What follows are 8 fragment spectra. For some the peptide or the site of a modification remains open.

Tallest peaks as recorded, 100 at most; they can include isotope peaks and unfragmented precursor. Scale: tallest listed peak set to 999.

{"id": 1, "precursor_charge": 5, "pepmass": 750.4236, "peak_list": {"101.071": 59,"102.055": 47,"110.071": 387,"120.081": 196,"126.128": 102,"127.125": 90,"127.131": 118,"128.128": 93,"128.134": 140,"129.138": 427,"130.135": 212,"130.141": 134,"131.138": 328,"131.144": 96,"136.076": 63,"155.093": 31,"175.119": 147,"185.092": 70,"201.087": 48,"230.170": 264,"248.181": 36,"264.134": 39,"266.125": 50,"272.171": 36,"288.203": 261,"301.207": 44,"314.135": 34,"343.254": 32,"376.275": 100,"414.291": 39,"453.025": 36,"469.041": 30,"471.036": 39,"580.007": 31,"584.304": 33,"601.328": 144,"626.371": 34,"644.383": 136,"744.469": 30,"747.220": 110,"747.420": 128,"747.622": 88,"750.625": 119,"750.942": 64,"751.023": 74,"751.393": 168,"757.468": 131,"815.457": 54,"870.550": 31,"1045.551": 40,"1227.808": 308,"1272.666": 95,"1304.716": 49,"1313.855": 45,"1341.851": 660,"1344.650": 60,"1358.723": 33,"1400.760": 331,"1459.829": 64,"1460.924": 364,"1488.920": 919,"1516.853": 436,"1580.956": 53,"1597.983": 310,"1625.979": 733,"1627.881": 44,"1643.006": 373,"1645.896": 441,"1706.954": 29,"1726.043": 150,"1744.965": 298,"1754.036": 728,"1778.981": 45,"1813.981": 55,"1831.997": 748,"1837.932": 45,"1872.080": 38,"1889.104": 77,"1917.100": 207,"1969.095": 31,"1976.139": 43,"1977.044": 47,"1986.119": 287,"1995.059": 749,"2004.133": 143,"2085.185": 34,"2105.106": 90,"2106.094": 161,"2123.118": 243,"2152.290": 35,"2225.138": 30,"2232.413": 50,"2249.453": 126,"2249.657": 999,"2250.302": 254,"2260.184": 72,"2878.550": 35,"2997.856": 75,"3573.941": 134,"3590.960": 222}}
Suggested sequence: [TMT6plex]-AIETLIK[TMT6plex]NFHQYSVEGGK[TMT6plex]ETLTPSELR
ID confidence: 0.99
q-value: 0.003
Source protein: Protein S100-A14 (S100A14, Q9HCY8)
Location: 21-47
Organism: Homo sapiens
Neutral mass: 3747.082 Da
Explained peaks: 101.071: imm Q | 102.055: imm E | 110.071: imm H | 120.081: imm F | 126.128: reporter | 127.125: reporter | 127.131: reporter | 128.128: reporter | 128.134: reporter | 129.138: reporter | 130.135: reporter | 130.141: reporter | 131.138: reporter | 131.144: reporter | 136.076: imm Y | 175.119: y1 | 185.092: int(PS) | 230.170: whole tag | 266.125: int(HQ) | 288.203: y2 | 301.207: b1 | 314.135: int(PSE) | 414.291: b2 | 584.304: y5-NH3 | 601.328: y5 | 626.371: b4-H2O | 644.383: b4 | 757.468: b5 | 815.457: y7 | 870.550: b6 | 1045.551: y9 | 1227.808: b7 | 1313.855: a8 | 1341.851: b8 | 1459.829: y11 | 1460.924: a9 | 1488.920: b9 | 1516.853: y12 | 1597.983: a10 | 1625.979: b10 | 1627.881: y13-H2O | 1645.896: y13 | 1726.043: a11 | 1744.965: y14 | 1754.036: b11 | 1778.981: b26-NH3(2+) | 1813.981: y15-H2O | 1831.997: y15 | 1889.104: a12 | 1917.100: b12 | 1976.139: a13 | 1977.044: y16-H2O | 1986.119: b13-H2O | 1995.059: y16 | 2004.133: b13 | 2085.185: b14-H2O | 2105.106: y17-H2O | 2106.094: y17-NH3 | 2123.118: y17 | 2260.184: y18 | 2878.550: y21

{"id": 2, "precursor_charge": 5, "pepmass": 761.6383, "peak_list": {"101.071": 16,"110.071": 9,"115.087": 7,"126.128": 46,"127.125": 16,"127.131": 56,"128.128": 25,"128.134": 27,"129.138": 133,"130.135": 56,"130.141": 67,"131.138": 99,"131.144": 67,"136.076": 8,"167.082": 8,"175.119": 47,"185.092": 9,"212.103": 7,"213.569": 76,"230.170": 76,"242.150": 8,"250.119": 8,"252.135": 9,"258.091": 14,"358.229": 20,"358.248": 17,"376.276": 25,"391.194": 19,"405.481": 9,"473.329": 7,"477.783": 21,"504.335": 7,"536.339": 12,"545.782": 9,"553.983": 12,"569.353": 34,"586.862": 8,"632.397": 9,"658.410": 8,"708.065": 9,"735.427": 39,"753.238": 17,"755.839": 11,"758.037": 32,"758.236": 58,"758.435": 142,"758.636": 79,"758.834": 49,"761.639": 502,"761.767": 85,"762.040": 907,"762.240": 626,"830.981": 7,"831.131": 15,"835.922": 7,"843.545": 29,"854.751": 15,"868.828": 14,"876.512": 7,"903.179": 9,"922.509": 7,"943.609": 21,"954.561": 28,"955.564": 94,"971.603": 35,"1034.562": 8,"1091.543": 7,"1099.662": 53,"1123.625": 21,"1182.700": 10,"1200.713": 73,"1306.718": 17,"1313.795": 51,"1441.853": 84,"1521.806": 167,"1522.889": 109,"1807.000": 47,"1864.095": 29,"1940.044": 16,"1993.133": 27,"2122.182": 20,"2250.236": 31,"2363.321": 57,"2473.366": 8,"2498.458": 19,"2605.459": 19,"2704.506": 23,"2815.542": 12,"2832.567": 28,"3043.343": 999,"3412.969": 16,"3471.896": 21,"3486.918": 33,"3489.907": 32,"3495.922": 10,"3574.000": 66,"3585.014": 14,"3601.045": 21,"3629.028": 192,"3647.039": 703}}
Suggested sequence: [TMT6plex]-QK[TMT6plex]QQQTLQLQEESK[TMT6plex]LLSQK[TMT6plex]TESER
ID confidence: 0.99
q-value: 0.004
Source protein: Envoplakin (EVPL, Q92817)
Location: 1605-1628
Organism: Homo sapiens
Neutral mass: 3803.155 Da
Explained peaks: 101.071: imm Q | 126.128: reporter | 127.125: reporter | 127.131: reporter | 128.128: reporter | 128.134: reporter | 129.138: reporter | 130.135: reporter | 130.141: reporter | 131.138: reporter | 131.144: reporter | 175.119: y1 | 230.170: whole tag | 358.229: b1 | 358.248: b2(2+) | 391.194: y3 | 708.065: y14(3+) | 758.037: parent-H2O(5+) | 758.236: parent-NH3(5+) | 758.435: parent-NH3(5+) 13C | 758.636: parent-NH3(5+) 13C2 | 758.834: parent-NH3(5+) 13C3 | 761.639: parent(5+) | 831.131: y17(3+) | 843.545: b3 | 868.828: y18(3+) | 943.609: a4 | 971.603: b4 | 1099.662: b5 | 1182.700: b6-H2O | 1200.713: b6 | 1306.718: y9 | 1313.795: b7 | 1441.853: b8 | 1864.095: y12 | 1993.133: y13 | 2122.182: y14 | 2250.236: y15 | 2363.321: y16 | 2473.366: y17-H2O | 2498.458: b15 | 2815.542: y20-H2O

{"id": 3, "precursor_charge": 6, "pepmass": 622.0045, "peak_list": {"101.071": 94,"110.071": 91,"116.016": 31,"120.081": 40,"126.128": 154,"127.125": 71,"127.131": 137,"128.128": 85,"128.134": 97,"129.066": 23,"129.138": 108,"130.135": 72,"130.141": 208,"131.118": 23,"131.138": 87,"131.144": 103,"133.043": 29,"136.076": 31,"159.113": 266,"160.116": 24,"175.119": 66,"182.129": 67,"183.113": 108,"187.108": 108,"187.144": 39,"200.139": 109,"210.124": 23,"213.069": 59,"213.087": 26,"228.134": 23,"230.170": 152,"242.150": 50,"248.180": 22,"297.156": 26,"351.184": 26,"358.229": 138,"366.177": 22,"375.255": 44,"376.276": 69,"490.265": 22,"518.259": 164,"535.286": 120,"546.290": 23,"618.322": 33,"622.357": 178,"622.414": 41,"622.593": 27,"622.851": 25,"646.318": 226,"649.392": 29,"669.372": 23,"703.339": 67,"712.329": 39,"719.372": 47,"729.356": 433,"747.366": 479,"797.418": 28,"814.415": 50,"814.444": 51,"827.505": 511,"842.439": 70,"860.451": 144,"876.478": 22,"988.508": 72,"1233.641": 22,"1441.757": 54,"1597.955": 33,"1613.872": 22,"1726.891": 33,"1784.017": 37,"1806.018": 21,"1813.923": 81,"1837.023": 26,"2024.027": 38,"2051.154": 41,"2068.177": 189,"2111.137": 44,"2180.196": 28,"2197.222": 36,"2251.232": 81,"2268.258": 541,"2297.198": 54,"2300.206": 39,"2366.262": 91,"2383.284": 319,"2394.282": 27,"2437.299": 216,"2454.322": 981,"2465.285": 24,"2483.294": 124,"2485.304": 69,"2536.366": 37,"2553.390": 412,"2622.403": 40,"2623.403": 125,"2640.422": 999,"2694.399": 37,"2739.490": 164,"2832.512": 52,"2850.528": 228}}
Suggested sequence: [TMT6plex]-QC[Carbamidomethyl]QTLQVSVADAEQRGENALK[TMT6plex]DAHSK[TMT6plex]R
ID confidence: 0.99
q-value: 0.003
Source protein: Keratin, type II cytoskeletal 4 (KRT4, P19013)
Location: 375-401
Organism: Homo sapiens
Neutral mass: 3725.983 Da
Explained peaks: 101.071: imm Q | 110.071: imm H | 126.128: reporter | 127.125: reporter | 127.131: reporter | 128.128: reporter | 128.134: reporter | 129.138: reporter | 130.135: reporter | 130.141: reporter | 131.138: reporter | 131.144: reporter | 133.043: imm C(cam) | 159.113: int(VS-CO) | 160.116: int(VS-CO) 13C | 175.119: y1 | 187.108: int(VS) | 200.139: int(QV-CO) | 228.134: int(QV) | 230.170: whole tag | 242.150: int(LQ) | 358.229: b1 | 490.265: a2 | 518.259: b2 | 618.322: a3 | 646.318: b3 | 719.372: a4 | 729.356: b4-H2O | 747.366: b4 | 827.505: y5 | 842.439: b5-H2O | 860.451: b5 | 988.508: b6 | 1597.955: y10 | 1784.017: y12 | 2051.154: y14-NH3 | 2068.177: y14 | 2180.196: y15-NH3 | 2197.222: y15 | 2251.232: y16-NH3 | 2268.258: y16 | 2366.262: y17-NH3 | 2383.284: y17 | 2437.299: y18-NH3 | 2454.322: y18 | 2536.366: y19-NH3 | 2553.390: y19 | 2622.403: y20-H2O | 2623.403: y20-NH3 | 2640.422: y20 | 2739.490: y21 | 2850.528: y22-NH3

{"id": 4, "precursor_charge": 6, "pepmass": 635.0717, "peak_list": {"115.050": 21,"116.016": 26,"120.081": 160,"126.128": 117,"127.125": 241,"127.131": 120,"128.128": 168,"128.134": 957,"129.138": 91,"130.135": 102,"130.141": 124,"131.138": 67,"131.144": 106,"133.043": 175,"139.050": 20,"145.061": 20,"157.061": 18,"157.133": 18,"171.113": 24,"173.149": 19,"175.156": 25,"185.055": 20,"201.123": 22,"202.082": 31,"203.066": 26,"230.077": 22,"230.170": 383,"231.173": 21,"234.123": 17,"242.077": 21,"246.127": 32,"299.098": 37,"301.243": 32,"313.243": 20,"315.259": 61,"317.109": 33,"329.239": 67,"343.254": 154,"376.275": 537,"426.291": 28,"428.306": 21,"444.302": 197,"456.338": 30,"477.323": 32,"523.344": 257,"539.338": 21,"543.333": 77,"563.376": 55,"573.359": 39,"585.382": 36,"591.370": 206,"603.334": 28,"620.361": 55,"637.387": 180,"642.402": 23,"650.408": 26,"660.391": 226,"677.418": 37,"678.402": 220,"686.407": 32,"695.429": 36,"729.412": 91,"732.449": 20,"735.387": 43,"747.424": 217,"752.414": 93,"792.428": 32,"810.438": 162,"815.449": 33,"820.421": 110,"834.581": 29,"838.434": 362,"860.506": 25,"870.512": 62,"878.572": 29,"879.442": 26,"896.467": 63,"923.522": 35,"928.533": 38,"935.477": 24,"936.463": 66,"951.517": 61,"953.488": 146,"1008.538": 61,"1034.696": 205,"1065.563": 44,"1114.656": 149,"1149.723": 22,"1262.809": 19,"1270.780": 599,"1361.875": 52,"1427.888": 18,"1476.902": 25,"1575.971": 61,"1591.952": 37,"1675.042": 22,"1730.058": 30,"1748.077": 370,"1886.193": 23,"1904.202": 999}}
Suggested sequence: not identified
Neutral mass: 3804.387 Da

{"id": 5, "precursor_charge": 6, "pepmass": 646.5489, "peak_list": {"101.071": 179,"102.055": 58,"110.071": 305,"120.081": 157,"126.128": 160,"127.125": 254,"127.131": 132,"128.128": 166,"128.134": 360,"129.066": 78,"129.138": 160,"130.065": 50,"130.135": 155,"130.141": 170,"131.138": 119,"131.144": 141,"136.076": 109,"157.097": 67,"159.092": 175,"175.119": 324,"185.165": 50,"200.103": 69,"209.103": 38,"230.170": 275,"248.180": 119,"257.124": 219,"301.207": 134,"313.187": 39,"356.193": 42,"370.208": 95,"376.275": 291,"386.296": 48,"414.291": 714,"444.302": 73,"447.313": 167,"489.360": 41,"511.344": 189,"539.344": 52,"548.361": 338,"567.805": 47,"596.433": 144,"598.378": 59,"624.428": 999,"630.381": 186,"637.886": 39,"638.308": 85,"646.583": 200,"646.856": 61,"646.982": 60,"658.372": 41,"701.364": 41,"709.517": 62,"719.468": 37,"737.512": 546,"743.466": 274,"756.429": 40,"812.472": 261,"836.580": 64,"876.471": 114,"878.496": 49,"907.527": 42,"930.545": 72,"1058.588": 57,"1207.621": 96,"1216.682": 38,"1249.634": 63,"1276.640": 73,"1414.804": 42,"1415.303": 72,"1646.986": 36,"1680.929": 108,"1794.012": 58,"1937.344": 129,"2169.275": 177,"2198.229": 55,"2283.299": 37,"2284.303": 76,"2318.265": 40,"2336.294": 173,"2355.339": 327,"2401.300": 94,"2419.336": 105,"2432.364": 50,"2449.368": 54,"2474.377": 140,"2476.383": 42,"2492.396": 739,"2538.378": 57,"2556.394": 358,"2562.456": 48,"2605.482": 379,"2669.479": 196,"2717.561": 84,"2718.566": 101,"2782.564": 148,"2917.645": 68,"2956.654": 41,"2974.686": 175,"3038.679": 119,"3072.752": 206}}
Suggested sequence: [TMT6plex]-ALPLIVGAQLIHADK[TMT6plex]LGEK[TMT6plex]VEDSTM[Oxidation]PIRR
ID confidence: 0.90
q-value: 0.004
Source protein: Heterochromatin protein 1-binding protein 3 (HP1BP3, Q5SSJ5)
Location: 15-43
Organism: Homo sapiens
Neutral mass: 3873.250 Da
Explained peaks: 101.071: imm Q | 102.055: imm E | 110.071: imm H | 126.128: reporter | 127.125: reporter | 127.131: reporter | 128.128: reporter | 128.134: reporter | 129.138: reporter | 130.135: reporter | 130.141: reporter | 131.138: reporter | 131.144: reporter | 175.119: y1 | 230.170: whole tag | 257.124: int(GAQ) | 301.207: b1 | 313.187: int(AQL) | 356.193: int(VGAQ) | 370.208: int(GAQL) | 386.296: a2 | 414.291: b2 | 444.302: y3 | 511.344: b3 | 596.433: a4 | 624.428: b4 | 709.517: a5 | 737.512: b5 | 812.472: y7-CH4SO | 836.580: b6 | 876.471: y7 | 2169.275: y15-CH4SO | 2284.303: y16-CH4SO | 2355.339: y17-CH4SO | 2419.336: y17 | 2492.396: y18-CH4SO | 2538.378: y18-H2O | 2556.394: y18 | 2605.482: y19-CH4SO | 2669.479: y19 | 2718.566: y20-CH4SO | 2782.564: y20 | 2917.645: y22-CH4SO | 2974.686: y23-CH4SO | 3038.679: y23

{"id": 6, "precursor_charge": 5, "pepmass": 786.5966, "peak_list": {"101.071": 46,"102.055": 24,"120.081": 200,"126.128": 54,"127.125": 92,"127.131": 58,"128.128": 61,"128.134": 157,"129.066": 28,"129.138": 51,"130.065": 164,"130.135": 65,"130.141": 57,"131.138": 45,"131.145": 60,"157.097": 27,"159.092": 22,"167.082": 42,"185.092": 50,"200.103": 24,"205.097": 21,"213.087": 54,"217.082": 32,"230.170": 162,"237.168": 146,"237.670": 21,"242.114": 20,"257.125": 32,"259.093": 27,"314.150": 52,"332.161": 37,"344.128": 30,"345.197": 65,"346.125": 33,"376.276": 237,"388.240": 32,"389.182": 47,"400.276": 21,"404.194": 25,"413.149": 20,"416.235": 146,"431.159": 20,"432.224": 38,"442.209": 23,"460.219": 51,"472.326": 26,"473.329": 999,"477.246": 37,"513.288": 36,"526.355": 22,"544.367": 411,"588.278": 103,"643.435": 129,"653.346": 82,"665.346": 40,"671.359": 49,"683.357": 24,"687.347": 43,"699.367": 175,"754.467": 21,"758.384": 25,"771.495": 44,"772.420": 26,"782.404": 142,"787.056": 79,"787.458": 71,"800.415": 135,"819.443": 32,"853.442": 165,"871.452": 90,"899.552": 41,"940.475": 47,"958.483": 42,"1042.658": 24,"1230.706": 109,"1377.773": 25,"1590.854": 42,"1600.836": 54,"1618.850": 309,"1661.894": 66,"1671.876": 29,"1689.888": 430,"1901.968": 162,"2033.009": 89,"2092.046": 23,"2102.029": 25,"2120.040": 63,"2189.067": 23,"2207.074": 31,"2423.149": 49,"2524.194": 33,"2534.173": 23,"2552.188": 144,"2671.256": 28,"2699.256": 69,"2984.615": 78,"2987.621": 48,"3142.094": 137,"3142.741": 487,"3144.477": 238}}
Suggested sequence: [TMT6plex]-DAPWTASSSEK[TMT6plex]APDMSSSEEFPSFGAQVAPK[TMT6plex]
ID confidence: 0.99
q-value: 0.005
Source protein: Vigilin (HDLBP, Q00341)
Location: 1230-1260
Organism: Homo sapiens
Neutral mass: 3927.947 Da
Explained peaks: 101.071: imm Q | 102.055: imm E | 120.081: imm F | 126.128: reporter | 127.125: reporter | 127.131: reporter | 128.128: reporter | 128.134: reporter | 129.066: int(GA) | 129.138: reporter | 130.135: reporter | 130.141: reporter | 131.138: reporter | 131.145: reporter | 157.097: int(PS-CO) | 159.092: imm W | 167.082: int(PS-H2O) | 185.092: int(PS) | 200.103: int(AQ) | 205.097: int(FG) | 213.087: int(PD) | 217.082: int(SE) | 230.170: whole tag | 237.168: y2(2+) | 237.670: y2(2+) 13C | 257.125: int(GAQ) | 259.093: int(EE) | 314.150: int(FPS-H2O) | 332.161: int(FPS) | 344.128: int(PDM) | 345.197: b1 | 346.125: int(SEE) | 376.276: y1 | 388.240: a2 | 389.182: int(PSFG) | 404.194: int(FGAQ) | 416.235: b2 | 431.159: int(PDMS) | 460.219: int(PSFGA) | 473.329: y2 | 513.288: b3 | 526.355: y3-H2O | 544.367: y3 | 588.278: int(PSFGAQ) | 643.435: y4 | 699.367: b4 | 754.467: y5-NH3 | 771.495: y5 | 772.420: a5 | 782.404: b5-H2O | 800.415: b5 | 853.442: b6-H2O | 871.452: b6 | 899.552: y7 | 940.475: b7-H2O | 958.483: b7 | 1230.706: y10 | 1377.773: y11 | 1590.854: a11 | 1600.836: b11-H2O | 1618.850: b11 | 1661.894: a12 | 1671.876: b12-H2O | 1689.888: b12 | 1901.968: b14 | 2033.009: b15 | 2092.046: a16 | 2102.029: b16-H2O | 2120.040: b16 | 2189.067: b17-H2O | 2207.074: b17 | 2423.149: b19 | 2524.194: a20 | 2534.173: b20-H2O | 2552.188: b20 | 2671.256: a21 | 2699.256: b21

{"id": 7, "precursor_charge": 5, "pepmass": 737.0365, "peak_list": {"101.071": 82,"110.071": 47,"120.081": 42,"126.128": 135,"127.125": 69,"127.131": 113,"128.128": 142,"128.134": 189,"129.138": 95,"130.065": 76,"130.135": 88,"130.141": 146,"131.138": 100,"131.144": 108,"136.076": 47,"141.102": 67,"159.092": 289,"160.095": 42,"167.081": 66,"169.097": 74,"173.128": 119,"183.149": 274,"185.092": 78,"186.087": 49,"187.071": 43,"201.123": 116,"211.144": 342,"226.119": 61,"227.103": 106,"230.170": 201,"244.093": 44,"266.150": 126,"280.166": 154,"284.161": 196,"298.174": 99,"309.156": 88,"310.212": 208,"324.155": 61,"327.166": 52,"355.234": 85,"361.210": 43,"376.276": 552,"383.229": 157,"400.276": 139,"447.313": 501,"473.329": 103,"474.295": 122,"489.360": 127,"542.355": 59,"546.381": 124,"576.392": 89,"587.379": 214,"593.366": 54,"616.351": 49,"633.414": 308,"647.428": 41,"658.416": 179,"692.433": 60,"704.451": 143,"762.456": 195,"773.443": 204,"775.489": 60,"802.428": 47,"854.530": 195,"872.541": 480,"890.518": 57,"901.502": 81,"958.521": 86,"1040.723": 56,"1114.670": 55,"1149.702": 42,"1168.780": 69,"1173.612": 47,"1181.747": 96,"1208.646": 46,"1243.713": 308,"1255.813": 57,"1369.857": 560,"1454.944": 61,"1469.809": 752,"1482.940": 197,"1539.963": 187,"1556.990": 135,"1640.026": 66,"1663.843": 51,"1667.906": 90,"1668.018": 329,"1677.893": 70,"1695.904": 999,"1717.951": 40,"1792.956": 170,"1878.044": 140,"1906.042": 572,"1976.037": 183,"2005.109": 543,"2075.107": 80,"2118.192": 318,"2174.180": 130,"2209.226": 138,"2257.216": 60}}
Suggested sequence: [TMT6plex]-GIPMEK[TMT6plex]EPEPEPIVLPSVVPLVPAGTVAK[TMT6plex]
ID confidence: 0.99
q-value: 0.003
Source protein: Protein FAM83G (FAM83G, A6ND36)
Location: 314-342
Organism: Homo sapiens
Neutral mass: 3680.146 Da
Explained peaks: 126.128: reporter | 127.125: reporter | 127.131: reporter | 128.128: reporter | 128.134: reporter | 129.138: reporter | 130.135: reporter | 130.141: reporter | 131.138: reporter | 131.144: reporter | 141.102: int(PA-CO) | 167.081: int(PS-H2O) | 169.097: int(PA) | 173.128: int(TV-CO) | 183.149: int(IP-CO) | 185.092: int(PS) | 201.123: int(TV) | 211.144: int(IP) | 226.119: int(PAG) | 227.103: int(EP) | 230.170: whole tag | 266.150: int(PSV-H2O) | 280.166: int(LPS-H2O) | 284.161: int(PSV) | 298.174: int(LPS) | 310.212: int(PIV) | 324.155: int(PEP) | 327.166: int(PAGT) | 376.276: y1 | 383.229: int(PSVV) | 400.276: b2 | 447.313: y2 | 546.381: y3 | 593.366: int(PSVVPL) | 616.351: int(EK[TMT6plex]E) | 647.428: y4 | 704.451: y5 | 775.489: y6 | 854.530: y7-H2O | 872.541: y7 | 1114.670: b6 | 1181.747: y10 | 1243.713: b7 | 1469.809: b9 | 1667.906: a11 | 1677.893: b11-H2O | 1695.904: b11 | 1792.956: b12 | 1878.044: a13 | 1906.042: b13 | 2005.109: b14 | 2118.192: b15

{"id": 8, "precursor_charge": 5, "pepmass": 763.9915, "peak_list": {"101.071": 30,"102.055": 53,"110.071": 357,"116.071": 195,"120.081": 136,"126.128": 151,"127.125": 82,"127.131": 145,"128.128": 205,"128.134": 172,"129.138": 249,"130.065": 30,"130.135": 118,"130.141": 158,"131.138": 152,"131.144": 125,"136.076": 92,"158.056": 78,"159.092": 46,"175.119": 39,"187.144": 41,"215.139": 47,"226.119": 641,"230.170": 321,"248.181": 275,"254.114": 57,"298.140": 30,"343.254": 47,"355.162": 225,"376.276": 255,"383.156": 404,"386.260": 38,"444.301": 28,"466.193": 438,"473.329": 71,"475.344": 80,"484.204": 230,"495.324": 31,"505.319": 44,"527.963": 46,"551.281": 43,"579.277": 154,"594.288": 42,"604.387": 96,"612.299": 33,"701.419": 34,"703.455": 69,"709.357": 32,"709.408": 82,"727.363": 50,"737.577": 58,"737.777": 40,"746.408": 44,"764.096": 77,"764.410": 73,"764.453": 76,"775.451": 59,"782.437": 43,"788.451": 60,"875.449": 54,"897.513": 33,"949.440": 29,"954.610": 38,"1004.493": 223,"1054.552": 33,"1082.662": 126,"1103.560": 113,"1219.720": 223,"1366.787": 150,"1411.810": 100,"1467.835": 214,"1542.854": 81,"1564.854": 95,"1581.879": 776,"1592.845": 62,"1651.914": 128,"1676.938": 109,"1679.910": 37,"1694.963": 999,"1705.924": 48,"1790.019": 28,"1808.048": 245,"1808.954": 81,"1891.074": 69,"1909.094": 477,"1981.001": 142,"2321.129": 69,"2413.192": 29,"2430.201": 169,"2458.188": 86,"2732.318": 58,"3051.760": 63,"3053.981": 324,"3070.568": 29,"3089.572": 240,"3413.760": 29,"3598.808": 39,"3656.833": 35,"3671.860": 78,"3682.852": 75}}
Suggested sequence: [TMT6plex]-LTWASHEK[TMT6plex]MHEGDEGPGHHHK[TMT6plex]PGLGEGTP
ID confidence: 0.99
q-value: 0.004
Source protein: Protein S100-A9 (S100A9, P06702)
Location: 86-114
Organism: Homo sapiens
Neutral mass: 3814.921 Da
Explained peaks: 102.055: imm E | 110.071: imm H | 116.071: y1 | 126.128: reporter | 127.125: reporter | 127.131: reporter | 128.128: reporter | 128.134: reporter | 129.138: reporter | 130.135: reporter | 130.141: reporter | 131.138: reporter | 131.144: reporter | 159.092: imm W | 230.170: whole tag | 343.254: b1 | 444.301: b2 | 612.299: y7-H2O | 701.419: b4 | 709.357: y8-H2O | 727.363: y8 | 788.451: b5 | 1004.493: y18(2+) | 1054.552: b7 | 1411.810: b8 | 1542.854: b9 | 1651.914: a10 | 1679.910: b10 | 1808.954: b11 | 1981.001: b13 | 2321.129: b17 | 2430.201: a18 | 2458.188: b18 | 2732.318: b20 | 3089.572: b21 | 3413.760: b25 | 3682.852: b28-H2O

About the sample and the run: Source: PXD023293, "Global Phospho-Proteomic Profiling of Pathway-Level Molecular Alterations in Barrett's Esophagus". The sample was prepared from Homo sapiens. The proteins underwent trypsin digestion. What were the spectra measured on? Q Exactive HF-X. Multiply charged fragments may be listed at their singly charged m/z, since the data were charge-deconvoluted.